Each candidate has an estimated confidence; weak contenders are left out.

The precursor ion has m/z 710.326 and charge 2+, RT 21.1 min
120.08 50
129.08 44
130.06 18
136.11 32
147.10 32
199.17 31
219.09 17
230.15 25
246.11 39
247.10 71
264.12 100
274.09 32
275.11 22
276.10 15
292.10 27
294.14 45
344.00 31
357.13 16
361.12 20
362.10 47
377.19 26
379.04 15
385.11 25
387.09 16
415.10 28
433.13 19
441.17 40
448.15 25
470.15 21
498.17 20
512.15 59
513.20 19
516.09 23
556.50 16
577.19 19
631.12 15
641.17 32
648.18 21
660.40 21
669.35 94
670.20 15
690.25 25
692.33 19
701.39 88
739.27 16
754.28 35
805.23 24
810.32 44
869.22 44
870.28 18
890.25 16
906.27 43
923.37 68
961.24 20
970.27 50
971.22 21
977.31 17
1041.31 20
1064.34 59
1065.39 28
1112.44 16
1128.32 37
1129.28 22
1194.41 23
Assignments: 147.10 -> y1 +K | 294.14 -> y2 +M(+15.99) | 441.17 -> y3 +F | 512.15 -> y4 +A | 641.17 -> y5 +E | 754.28 -> y6 +L | 869.22 -> y7 +D | 970.27 -> y8 +T | 1041.31 -> y9 +A | 1128.32 -> y10 +S | 292.10 -> b2 +QY | 379.04 -> b3 +S | 129.08 -> y1-H2O | 274.09 -> b2-H2O | 361.12 -> b3-H2O | 362.10 -> b3-NH3 | 433.13 -> b4-NH3 | 648.18 -> b6-H2O | 890.25 -> b8-H2O | 961.24 -> b9-H2O | 264.12 -> a2 | 701.39 -> precursor-H2O^2+ | 120.08 -> imm. F | 136.11 -> imm. Y | 513.20 -> y4 13C | 870.28 -> y7 13C | 971.22 -> y8 13C | 1129.28 -> y10 13C
Putative peptide: QYSATDLEAFM(+15.99)K, probability 99%
Formula: C62H94N14O22S | Bonds covered: 10 of 11 | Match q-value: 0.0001

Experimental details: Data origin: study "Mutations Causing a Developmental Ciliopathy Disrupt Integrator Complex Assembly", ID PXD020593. Organisms in this study: Drosophila melanogaster and Homo sapiens. Sample details: strain: S2. The digest was prepared with trypsin. The peptides were measured on Orbitrap Fusion. Fragment masses are of low resolution, good to about 0.5 m/z.